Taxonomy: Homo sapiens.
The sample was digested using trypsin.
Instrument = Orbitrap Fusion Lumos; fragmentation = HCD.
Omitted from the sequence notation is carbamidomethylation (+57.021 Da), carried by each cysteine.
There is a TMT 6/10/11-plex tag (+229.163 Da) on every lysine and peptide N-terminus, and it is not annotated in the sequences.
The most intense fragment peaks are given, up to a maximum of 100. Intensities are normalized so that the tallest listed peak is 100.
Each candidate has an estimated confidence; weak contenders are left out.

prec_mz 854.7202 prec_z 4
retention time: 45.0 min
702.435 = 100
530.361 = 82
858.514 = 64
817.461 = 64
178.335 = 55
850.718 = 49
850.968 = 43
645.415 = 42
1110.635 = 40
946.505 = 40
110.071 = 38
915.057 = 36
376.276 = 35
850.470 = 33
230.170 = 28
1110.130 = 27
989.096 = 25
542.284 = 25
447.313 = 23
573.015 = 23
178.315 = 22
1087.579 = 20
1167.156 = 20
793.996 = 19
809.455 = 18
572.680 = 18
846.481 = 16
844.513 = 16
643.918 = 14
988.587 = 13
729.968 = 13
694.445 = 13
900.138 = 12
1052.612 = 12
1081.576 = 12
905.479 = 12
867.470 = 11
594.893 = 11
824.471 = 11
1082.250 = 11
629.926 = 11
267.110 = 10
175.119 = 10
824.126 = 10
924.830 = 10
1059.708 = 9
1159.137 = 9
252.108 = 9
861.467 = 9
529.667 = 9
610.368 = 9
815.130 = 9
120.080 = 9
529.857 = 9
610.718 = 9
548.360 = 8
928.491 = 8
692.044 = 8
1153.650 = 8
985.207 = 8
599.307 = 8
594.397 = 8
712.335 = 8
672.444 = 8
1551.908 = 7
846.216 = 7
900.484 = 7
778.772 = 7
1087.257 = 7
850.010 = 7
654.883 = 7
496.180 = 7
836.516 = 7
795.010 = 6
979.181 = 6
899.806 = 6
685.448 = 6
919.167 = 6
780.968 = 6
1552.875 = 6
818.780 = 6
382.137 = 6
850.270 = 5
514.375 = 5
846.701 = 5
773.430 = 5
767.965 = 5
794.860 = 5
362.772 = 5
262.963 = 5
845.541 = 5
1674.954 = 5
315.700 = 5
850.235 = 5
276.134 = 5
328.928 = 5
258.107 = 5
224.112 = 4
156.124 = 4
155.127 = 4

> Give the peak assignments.
y1+ at 376.276; y2+ at 447.313; y3+ at 548.360; y4+ at 645.415; y5+ at 702.435; y6+ at 817.461; y7+ at 946.505; y8++ at 542.284; y9++ at 599.307; b3+ at 1059.708; b3++ at 530.361; b4++ at 594.397; b5++ at 643.918; b6++ at 694.445; b7++ at 729.968; b8++ at 793.996; b8+++ at 529.667; b9++ at 858.514; b9+++ at 572.680; b10++ at 915.057; b10+++ at 610.368; b11++ at 988.587; b12++ at 1052.612; b13++ at 1110.130; b14++ at 1167.156; b15+++ at 824.126; b17+++ at 905.479; y7-H2O+ at 928.491; y11-NH3++ at 712.335; b6-H2O++ at 685.448; b9-NH3++ at 850.010; parent-NH3++++ at 850.470; internal NH-CO at 224.112; internal NH at 252.108; internal QE at 258.107; internal HE at 267.110; internal FQ at 276.134; internal HED at 382.137; internal DNHE at 496.180; imm(H) at 110.071; imm(F) at 120.080; intact tag at 230.170; b9+++ iso1 at 573.015; parent-NH3++++ iso1 at 850.718; parent-NH3++++ iso2 at 850.968; b11++ iso1 at 989.096; b13++ iso1 at 1110.635

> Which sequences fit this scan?
KKDQVTAQEIFQDNHEDGPTAK - 0.99

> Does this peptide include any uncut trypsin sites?
missed=2; after K1 and K2.

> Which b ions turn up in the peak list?
b3, b4, b5, b6, b7, b8, b9, b10, b11, b12, b13, b14, b15 and b17.